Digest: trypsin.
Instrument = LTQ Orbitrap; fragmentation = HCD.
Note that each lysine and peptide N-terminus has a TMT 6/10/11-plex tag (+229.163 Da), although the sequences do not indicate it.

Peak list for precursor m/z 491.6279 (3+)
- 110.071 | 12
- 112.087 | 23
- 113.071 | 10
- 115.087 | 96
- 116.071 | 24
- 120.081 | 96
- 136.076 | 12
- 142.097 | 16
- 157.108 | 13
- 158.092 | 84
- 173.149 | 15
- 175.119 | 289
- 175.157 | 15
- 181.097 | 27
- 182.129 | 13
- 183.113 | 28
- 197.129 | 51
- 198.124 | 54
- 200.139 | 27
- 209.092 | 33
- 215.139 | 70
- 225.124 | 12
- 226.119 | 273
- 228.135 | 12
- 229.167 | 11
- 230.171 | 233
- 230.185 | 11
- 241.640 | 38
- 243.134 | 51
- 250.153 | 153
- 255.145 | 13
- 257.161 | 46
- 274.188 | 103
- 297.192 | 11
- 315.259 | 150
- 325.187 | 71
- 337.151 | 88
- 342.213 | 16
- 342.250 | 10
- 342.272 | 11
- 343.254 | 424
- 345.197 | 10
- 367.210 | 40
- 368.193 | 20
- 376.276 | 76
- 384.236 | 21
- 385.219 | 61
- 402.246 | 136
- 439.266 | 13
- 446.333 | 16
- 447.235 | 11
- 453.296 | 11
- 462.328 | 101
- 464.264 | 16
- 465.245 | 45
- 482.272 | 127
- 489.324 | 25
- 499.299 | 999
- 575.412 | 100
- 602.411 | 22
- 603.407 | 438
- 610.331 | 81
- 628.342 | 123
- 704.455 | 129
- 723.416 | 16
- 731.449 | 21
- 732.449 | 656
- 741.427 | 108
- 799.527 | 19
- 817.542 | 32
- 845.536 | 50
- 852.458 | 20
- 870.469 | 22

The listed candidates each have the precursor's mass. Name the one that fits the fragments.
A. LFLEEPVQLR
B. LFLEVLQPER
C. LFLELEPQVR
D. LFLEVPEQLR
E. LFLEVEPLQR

Candidate C: LFLELEPQVR. Ion matches (b and y): 6 for A, 6 for B, 12 for C, 6 for D and 7 for E.

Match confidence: 99%
Peaks accounted for: 112.087 = immonium R-NH3, 120.081 = immonium F, 157.108 = y1-H2O, 158.092 = y1-NH3, 175.119 = y1, 198.124 = int(PQ-CO), 200.139 = int(QV-CO), 215.139 = int(LE-CO), 225.124 = int(LE-H2O), 226.119 = int(PQ), 228.135 = int(QV), 230.171 = cleaved tag, 241.640 = y4-NH3^2+, 243.134 = int(LE), 250.153 = y4^2+, 257.161 = y2-NH3, 274.188 = y2, 315.259 = a1, 325.187 = int(PQV), 343.254 = b1, 384.236 = y3-H2O, 385.219 = y3-NH3, 402.246 = y3, 462.328 = a2, 482.272 = y4-NH3, 499.299 = y4, 575.412 = a3, 603.407 = b3, 610.331 = y5-H2O, 628.342 = y5, 704.455 = a4, 723.416 = y6-H2O, 732.449 = b4, 741.427 = y6, 817.542 = a5, 845.536 = b5, 852.458 = y7-H2O, 870.469 = y7